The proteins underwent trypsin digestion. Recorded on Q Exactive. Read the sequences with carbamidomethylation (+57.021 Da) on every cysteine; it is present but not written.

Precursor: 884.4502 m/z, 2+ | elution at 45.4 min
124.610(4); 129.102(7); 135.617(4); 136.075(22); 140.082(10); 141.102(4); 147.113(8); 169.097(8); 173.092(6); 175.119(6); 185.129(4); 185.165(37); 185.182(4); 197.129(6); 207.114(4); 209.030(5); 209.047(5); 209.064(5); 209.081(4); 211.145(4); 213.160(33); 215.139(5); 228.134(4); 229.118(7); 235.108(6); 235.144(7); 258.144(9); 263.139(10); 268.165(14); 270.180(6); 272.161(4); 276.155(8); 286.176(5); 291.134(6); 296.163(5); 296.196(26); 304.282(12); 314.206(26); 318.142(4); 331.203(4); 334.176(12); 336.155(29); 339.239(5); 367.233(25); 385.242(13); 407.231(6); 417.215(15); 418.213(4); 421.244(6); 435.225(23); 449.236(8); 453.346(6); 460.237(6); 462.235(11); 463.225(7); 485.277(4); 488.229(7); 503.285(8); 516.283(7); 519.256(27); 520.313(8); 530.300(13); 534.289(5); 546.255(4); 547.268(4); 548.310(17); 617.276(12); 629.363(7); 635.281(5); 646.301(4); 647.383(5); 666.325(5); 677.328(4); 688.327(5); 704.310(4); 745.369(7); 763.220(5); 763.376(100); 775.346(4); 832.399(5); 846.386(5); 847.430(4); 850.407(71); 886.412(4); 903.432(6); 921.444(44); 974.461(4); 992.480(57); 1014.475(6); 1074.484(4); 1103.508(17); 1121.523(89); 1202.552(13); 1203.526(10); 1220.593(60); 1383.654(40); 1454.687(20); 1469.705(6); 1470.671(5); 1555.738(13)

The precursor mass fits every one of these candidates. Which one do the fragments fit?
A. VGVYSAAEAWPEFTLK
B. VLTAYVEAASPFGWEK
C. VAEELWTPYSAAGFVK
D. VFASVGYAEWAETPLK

VLTAYVEAASPFGWEK, option B.

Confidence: 99%
Annotated peaks: [(129.102, "y1-H2O"), (136.075, "immonium Y"), (147.113, "y1"), (173.092, "TA internal"), (185.165, "a2"), (197.129, "LT-H2O internal"), (207.114, "AY-CO internal"), (213.160, "b2"), (215.139, "LT internal"), (229.118, "VE internal"), (235.108, "AY internal"), (235.144, "YV-CO internal"), (258.144, "y2-H2O"), (263.139, "YV internal"), (268.165, "LTA-H2O internal"), (276.155, "y2"), (286.176, "LTA internal"), (296.196, "b3-H2O"), (314.206, "b3"), (318.142, "TAY-H2O internal"), (334.176, "AYV internal"), (336.155, "TAY internal"), (367.233, "b4-H2O"), (385.242, "b4"), (435.225, "TAYV internal"), (449.236, "LTAY internal"), (462.235, "y3"), (488.229, "y9-NH3²⁺"), (519.256, "y4"), (520.313, "a5"), (530.300, "b5-H2O"), (548.310, "b5"), (629.363, "b6-H2O"), (666.325, "y5"), (745.369, "y6-H2O"), (763.376, "y6"), (832.399, "y7-H2O"), (850.407, "y7"), (903.432, "y8-H2O"), (921.444, "y8"), (992.480, "y9"), (1103.508, "y10-H2O"), (1121.523, "y10"), (1220.593, "y11"), (1383.654, "y12"), (1454.687, "y13"), (1555.738, "y14")]